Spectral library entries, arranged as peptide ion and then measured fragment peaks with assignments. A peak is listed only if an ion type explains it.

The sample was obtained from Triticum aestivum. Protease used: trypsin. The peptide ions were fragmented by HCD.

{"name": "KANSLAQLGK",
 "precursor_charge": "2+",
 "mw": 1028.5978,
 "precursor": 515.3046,
 "mzs": [129.103,204.135,147.114,901.515,830.471,317.219,130.087,585.342,716.435,713.398,183.113,297.157,386.205,629.406,696.370,315.169,186.125,200.140,313.189],
 "intensities": [100,45,27,24,22,17,13,13,11,9,8,8,7,7,7,7,6,5,5],
 "ion": ["y1-H2O","y2","y1","y9","y8","y3","y1-NH3","b6","y7","b7","b2-NH3","b3-NH3","ANSL internal","y6","b7-NH3","NSL internal","y2-H2O","b2","LAQ internal"]}
Est. probability: 99%

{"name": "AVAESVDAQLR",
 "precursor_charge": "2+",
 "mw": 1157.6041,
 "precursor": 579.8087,
 "mzs": [143.118,988.508,788.428,171.113,175.119,602.328,487.300,917.471,701.396,201.088,173.093,242.151,899.459,288.204,159.114,270.110,288.120,158.093,416.262,112.088,187.109,725.346,770.412],
 "intensities": [100,78,69,67,38,35,33,31,24,23,20,18,9,6,5,5,5,5,4,4,4,3,3],
 "ion": ["a2","y9","y7","b2","y1","y5","y4","y8","y6","AE internal","AE-CO internal","b3","y8-H2O","y2","SV-CO internal","AES-H2O internal","AES internal","y1-NH3","y3","R-NH3 immonium","SV internal","b8-H2O","y7-H2O"]}
Est. probability: 99%